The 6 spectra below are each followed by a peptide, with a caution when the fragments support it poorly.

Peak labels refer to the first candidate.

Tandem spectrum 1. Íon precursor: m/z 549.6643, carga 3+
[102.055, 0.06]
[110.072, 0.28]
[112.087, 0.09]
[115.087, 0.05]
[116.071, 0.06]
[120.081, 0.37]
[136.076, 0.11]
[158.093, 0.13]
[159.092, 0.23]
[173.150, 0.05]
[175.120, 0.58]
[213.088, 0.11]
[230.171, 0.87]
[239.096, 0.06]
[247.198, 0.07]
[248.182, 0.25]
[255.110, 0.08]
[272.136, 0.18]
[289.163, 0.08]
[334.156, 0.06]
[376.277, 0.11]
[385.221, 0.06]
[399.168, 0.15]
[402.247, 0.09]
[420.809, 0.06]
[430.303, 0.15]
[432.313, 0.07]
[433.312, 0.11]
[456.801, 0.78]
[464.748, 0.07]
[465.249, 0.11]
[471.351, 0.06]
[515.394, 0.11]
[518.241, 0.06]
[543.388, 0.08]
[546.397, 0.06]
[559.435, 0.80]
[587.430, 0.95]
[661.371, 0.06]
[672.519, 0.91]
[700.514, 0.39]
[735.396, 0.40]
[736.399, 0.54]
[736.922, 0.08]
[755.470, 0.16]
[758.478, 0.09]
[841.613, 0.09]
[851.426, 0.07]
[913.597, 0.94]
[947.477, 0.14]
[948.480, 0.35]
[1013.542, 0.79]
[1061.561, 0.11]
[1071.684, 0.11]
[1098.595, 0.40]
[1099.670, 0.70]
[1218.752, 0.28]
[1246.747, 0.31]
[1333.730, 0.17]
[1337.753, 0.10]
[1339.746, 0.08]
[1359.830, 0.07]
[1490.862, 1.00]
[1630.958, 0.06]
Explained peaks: 112.087 (imm R-17) | 120.081 (imm F) | 158.093 (y1-17) | 159.092 (imm W) | 175.120 (y1) | 230.171 (tag ion) | 272.136 (y2-17) | 289.163 (y2) | 385.221 (y3-17) | 399.168 (int(PDW)) | 402.247 (y3) | 456.801 (b4^2) | 559.435 (a1) | 587.430 (b1) | 672.519 (a2) | 700.514 (b2) | 735.396 (y5) | 947.477 (y7)
Proposed peptide: (tmt)-K(tmt)IPDWFLNR - 99%
Elemental formula: C73[13C]8H125N17[15N]2O17 | Explained intensity: 45% | Specificity: one end was not made by the enzyme

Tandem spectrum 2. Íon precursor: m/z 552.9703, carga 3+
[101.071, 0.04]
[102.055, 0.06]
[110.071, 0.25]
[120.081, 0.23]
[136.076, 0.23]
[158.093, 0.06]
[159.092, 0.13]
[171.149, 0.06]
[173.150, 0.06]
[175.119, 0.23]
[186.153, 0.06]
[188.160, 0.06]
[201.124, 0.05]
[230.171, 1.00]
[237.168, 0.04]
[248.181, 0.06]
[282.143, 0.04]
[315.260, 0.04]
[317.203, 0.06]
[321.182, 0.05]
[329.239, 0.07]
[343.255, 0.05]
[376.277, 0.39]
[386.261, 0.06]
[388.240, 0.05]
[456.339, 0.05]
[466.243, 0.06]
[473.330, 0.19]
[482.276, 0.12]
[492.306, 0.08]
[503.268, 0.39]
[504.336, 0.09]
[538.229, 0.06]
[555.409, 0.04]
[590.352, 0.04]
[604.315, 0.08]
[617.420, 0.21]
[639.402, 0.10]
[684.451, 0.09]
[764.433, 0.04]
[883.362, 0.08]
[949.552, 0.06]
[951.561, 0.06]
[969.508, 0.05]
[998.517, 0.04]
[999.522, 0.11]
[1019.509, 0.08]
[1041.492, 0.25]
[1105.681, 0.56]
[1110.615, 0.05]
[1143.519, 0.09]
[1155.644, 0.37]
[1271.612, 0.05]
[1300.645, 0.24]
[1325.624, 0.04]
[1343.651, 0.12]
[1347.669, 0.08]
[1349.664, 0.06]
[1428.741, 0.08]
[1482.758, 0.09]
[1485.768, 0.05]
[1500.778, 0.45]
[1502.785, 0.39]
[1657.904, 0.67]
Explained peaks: 101.071 (imm Q) | 159.092 (imm W) | 230.171 (tag ion) | 317.203 (b1) | 376.277 (y1) | 388.240 (b2) | 503.268 (b3) | 504.336 (y2) | 604.315 (b4) | 617.420 (y3)
Proposed peptide: (tmt)-SADTLWDIQK(tmt) with a sodium ion in place of a proton (+21.982 Da); the site is not settled - 90%

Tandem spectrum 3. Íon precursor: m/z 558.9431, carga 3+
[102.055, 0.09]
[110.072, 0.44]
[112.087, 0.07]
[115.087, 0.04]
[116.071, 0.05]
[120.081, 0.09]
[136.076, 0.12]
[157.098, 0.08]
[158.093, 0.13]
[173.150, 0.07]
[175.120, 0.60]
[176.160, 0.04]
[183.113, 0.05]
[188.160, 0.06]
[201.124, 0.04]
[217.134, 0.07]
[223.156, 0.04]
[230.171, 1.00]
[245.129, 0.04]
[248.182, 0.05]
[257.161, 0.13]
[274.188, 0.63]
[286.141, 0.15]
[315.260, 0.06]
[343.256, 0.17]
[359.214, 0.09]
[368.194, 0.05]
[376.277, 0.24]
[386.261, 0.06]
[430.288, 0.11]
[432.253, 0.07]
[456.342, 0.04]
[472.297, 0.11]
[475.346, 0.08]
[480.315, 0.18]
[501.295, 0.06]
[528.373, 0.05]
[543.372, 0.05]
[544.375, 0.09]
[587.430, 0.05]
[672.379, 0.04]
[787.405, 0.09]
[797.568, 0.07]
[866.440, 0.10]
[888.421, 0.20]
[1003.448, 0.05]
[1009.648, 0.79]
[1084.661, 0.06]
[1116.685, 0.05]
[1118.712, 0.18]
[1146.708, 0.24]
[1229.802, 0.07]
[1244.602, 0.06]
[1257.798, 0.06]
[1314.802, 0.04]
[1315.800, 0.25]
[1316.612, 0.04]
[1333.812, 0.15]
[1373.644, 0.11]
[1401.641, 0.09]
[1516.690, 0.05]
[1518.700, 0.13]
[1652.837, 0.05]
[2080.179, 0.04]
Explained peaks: 102.055 (imm E) | 112.087 (imm R-17) | 136.076 (imm Y) | 158.093 (y1-17) | 175.120 (y1) | 230.171 (tag ion) | 257.161 (y2-17) | 274.188 (y2) | 359.214 (b1) | 472.297 (b2) | 672.379 (b4) | 787.405 (b5) | 888.421 (y8) | 1003.448 (y9) | 1316.612 (y12) | 1373.644 (a11) | 1401.641 (b11)
Proposed peptide: (tmt)-ELAEDGYSGVEVR, carrying a sodium ion in place of a proton (+21.982 Da) at an undetermined site - 90%

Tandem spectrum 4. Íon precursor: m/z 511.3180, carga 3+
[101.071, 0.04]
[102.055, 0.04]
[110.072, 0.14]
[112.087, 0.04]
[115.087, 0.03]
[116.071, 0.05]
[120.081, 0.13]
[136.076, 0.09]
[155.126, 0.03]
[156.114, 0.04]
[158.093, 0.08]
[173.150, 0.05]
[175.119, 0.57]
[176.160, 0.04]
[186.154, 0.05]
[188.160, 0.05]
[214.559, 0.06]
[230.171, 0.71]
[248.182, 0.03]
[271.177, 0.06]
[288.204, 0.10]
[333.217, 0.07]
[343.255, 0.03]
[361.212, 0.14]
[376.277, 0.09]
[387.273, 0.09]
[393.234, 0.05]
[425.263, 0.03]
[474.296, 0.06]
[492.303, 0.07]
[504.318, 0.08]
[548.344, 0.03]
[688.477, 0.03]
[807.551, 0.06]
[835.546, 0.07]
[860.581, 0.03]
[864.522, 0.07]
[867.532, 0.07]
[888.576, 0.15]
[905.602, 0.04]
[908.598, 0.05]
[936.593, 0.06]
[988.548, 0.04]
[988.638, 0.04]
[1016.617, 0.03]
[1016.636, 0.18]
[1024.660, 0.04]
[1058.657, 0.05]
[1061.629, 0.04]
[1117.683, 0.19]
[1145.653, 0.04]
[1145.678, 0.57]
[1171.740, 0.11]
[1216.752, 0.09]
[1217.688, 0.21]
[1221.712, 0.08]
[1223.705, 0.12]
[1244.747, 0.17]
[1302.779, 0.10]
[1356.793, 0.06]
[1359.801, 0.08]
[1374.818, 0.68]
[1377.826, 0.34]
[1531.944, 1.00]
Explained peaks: 101.071 (imm Q) | 102.055 (imm E) | 112.087 (imm R-17) | 158.093 (y1-17) | 175.119 (y1) | 230.171 (tag ion) | 271.177 (y2-17) | 288.204 (y2) | 333.217 (a1) | 361.212 (b1) | 387.273 (y3) | 474.296 (b2) | 860.581 (a4) | 888.576 (b4) | 988.638 (a5) | 1016.636 (b5) | 1058.657 (y7) | 1117.683 (a6) | 1145.678 (b6) | 1171.740 (y8) | 1216.752 (a7) | 1244.747 (b7) | 1531.944 (precursor)
Proposed peptide: (tmt)-MLGK(tmt)QEVIR - 99%
Elemental formula: C62[13C]8H124N16[15N]2O17S | Explained intensity: 57% | Specificity: one end was not made by the enzyme

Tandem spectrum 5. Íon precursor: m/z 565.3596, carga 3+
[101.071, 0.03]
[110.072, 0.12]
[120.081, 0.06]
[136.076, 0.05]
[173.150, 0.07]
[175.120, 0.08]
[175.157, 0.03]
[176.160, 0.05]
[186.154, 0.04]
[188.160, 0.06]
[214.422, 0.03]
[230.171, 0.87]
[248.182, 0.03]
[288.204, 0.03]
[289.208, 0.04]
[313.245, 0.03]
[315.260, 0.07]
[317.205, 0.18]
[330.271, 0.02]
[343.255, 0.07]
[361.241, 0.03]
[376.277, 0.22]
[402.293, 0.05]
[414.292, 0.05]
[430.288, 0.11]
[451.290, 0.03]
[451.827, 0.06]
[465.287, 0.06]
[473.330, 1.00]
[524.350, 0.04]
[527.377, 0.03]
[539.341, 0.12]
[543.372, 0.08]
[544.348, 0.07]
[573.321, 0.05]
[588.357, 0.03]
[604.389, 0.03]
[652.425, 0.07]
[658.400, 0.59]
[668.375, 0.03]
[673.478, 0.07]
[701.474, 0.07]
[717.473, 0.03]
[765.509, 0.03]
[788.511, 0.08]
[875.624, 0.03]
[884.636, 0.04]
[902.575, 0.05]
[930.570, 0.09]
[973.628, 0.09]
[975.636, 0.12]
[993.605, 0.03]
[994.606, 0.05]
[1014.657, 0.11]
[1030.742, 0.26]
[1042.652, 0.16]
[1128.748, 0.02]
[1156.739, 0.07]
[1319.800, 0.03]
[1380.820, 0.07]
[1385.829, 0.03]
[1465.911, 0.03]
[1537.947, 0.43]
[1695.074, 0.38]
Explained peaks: 136.076 (imm Y) | 230.171 (tag ion) | 376.277 (y1) | 465.287 (b5^2) | 539.341 (y2) | 652.425 (y3) | 673.478 (a3) | 701.474 (b3) | 765.509 (y4) | 993.605 (y6) | 1014.657 (a6) | 1042.652 (b6)
Proposed peptide: (tmt)-GGK(tmt)PMIIYK(tmt) - 80%; or none of these - 20%

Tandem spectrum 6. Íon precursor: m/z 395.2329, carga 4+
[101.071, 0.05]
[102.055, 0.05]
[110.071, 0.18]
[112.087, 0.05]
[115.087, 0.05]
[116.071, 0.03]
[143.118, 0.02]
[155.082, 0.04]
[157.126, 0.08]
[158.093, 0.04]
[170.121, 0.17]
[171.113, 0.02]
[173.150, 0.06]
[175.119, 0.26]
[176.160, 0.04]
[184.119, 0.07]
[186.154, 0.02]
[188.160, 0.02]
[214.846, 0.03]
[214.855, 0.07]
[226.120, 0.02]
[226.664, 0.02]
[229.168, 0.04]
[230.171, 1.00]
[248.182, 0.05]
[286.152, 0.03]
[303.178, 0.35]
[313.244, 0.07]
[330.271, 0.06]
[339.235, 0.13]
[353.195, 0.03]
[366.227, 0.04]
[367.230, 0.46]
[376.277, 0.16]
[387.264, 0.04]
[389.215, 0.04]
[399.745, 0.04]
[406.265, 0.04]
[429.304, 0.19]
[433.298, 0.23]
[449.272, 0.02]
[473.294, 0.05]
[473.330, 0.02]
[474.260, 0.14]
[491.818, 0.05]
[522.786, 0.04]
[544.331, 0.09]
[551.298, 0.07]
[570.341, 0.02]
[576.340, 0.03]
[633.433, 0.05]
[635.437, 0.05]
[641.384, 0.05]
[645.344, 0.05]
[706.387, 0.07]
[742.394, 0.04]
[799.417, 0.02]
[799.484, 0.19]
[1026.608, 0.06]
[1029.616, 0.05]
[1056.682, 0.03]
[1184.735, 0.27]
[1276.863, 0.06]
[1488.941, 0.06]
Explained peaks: 101.071 (imm Q) | 102.055 (imm E) | 230.171 (tag ion) | 330.271 (a1) | 353.195 (b4^2) | 376.277 (y1) | 429.304 (b2) | 433.298 (y2) | 544.331 (y3-17) | 576.340 (b3) | 641.384 (b4-64)
Proposed peptide: K(tmt)AM(ox)EAVAAQGK(tmt) - 65%; or none of these - 35%

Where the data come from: The sample comes from Homo sapiens. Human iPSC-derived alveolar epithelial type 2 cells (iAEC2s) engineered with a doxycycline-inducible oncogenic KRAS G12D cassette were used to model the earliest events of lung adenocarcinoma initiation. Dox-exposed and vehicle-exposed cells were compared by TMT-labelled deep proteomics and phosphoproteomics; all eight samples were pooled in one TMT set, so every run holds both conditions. Enzymatic digestion was performed using trypsin. The peptides were measured on Q Exactive HF-X. Where isotope peaks gave a fragment's charge, it was converted to its singly charged m/z.